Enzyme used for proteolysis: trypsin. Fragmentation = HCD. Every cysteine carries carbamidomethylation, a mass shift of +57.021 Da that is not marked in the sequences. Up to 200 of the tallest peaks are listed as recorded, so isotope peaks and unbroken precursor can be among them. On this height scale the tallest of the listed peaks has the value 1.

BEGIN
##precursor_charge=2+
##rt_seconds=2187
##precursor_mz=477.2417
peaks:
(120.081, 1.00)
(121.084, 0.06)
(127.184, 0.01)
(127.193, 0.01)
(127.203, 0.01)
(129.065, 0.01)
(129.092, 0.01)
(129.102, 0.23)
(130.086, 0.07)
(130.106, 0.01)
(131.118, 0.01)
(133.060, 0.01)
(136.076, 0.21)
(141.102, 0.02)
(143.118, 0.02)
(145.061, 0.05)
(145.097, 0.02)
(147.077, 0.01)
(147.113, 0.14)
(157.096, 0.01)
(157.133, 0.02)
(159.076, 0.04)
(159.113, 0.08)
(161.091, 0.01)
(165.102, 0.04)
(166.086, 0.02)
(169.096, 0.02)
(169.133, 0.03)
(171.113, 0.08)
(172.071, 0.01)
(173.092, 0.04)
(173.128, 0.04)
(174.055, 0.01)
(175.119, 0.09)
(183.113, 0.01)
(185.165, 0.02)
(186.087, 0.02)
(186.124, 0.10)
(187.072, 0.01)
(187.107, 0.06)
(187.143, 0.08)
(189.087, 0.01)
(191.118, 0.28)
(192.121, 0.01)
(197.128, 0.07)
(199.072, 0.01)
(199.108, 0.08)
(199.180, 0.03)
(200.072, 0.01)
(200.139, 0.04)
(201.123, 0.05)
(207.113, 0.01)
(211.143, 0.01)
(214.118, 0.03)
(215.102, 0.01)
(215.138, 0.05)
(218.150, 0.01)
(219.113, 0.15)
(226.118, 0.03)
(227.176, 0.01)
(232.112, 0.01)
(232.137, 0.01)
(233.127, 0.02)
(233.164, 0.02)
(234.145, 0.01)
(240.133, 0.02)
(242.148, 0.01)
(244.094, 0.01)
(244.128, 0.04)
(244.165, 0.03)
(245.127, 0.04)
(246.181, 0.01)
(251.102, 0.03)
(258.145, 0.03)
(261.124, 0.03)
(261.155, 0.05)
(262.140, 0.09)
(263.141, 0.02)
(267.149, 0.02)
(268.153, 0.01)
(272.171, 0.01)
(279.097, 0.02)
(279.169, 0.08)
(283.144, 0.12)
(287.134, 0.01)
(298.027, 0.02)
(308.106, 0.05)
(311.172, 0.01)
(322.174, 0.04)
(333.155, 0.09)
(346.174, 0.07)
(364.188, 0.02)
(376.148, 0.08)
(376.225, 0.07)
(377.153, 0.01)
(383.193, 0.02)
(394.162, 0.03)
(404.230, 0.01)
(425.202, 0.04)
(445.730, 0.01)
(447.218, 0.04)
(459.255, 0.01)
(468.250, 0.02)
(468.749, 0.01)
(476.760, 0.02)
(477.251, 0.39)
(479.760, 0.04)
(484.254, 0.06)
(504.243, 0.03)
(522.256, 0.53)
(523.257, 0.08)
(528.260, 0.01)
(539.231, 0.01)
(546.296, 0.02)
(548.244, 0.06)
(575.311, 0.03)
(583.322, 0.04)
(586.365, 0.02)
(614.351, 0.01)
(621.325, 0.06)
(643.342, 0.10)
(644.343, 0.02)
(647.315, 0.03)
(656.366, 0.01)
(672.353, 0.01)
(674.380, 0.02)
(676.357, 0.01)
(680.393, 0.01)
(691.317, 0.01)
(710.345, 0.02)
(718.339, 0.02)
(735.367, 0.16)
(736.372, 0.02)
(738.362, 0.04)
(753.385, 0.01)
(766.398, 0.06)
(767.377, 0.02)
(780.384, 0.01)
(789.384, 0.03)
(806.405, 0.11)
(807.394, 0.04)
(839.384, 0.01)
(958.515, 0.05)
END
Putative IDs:
1) FANVPYDK (prob. 0.99)
Modifications: none; Calculated monoisotopic mass: 952.4654 Da; Mass error: +3.6 ppm; Share of listed intensity explained: 54%; Bond coverage: 7 of 7; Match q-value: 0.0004; Precursor neutral mass: 952.469 Da
Assignments:
- 120.081: immonium F
- 121.084: immonium F M+1
- 129.102: y1-H2O
- 130.086: y1-NH3
- 130.106: y1-H2O M+1
- 136.076: immonium Y
- 147.113: y1
- 169.133: internal VP-CO
- 186.087: internal AN
- 186.124: internal NV-CO
- 191.118: a2
- 192.121: a2 M+1
- 197.128: internal VP
- 214.118: internal NV
- 219.113: b2
- 233.127: internal PY-CO
- 244.128: y2-H2O
- 251.102: internal YD-CO
- 261.124: internal PY
- 262.140: y2
- 263.141: y2 M+1
- 279.097: internal YD
- 311.172: internal NVP
- 333.155: b3
- 376.148: internal PYD
- 377.153: internal PYD M+1
- 425.202: y3
- 504.243: y4-H2O
- 522.256: y4
- 523.257: y4 M+1
- 621.325: y5
- 718.339: y6-NH3
- 735.367: y6
- 736.372: y6 M+1
- 789.384: y7-NH3
- 806.405: y7